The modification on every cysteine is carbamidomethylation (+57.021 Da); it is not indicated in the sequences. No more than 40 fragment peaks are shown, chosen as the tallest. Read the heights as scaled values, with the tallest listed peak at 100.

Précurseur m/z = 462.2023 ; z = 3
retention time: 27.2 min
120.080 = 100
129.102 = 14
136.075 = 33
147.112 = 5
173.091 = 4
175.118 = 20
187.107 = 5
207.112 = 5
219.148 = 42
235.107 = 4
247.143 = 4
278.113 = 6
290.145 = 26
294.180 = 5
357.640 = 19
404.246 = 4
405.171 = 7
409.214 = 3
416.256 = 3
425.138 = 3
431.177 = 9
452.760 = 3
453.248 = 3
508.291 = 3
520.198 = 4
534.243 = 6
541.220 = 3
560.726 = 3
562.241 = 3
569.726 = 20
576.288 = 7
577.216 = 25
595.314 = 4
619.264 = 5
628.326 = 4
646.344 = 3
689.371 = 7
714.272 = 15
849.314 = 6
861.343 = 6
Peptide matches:
#1 FVGGYFHGN[+0.9840]DDR [firm, 99%]
Calculated mass: 1383.5844 Da
Cleavages seen: 10 of 11
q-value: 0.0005
From protein: HTH OST-type domain-containing protein (lotr-1, A5Z2T6)
Location: 676-687
Precursor neutral mass: 1383.585 Da
Residues the ladder does not order: G4-Y5
Fragment matches:
| m/z | ion |
|---|---|
| 120.080 | immonium F |
| 136.075 | immonium Y |
| 175.118 | y1 |
| 219.148 | a2 |
| 247.143 | b2 |
| 278.113 | int. GGY |
| 290.145 | y2 |
| 357.640 | y6^2+ |
| 405.171 | y3 |
| 425.138 | int. HGN[+0.9840]D |
| 431.177 | y7^2+ |
| 520.198 | y4 |
| 541.220 | y9^2+ |
| 560.726 | y10-H2O^2+ |
| 569.726 | y10^2+ |
| 577.216 | y5 |
| 619.264 | y11^2+ |
| 714.272 | y6 |
| 861.343 | y7 |

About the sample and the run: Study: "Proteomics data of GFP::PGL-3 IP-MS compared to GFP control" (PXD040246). Sampled organism(s): Caenorhabditis elegans. Conditions of this sample: material: embryos; treatment: heat stress (26 °C); extract: GFP-Trap immunoprecipitation. Protease: trypsin. MS instrument: Orbitrap Exploris 480 | fragmentation: HCD.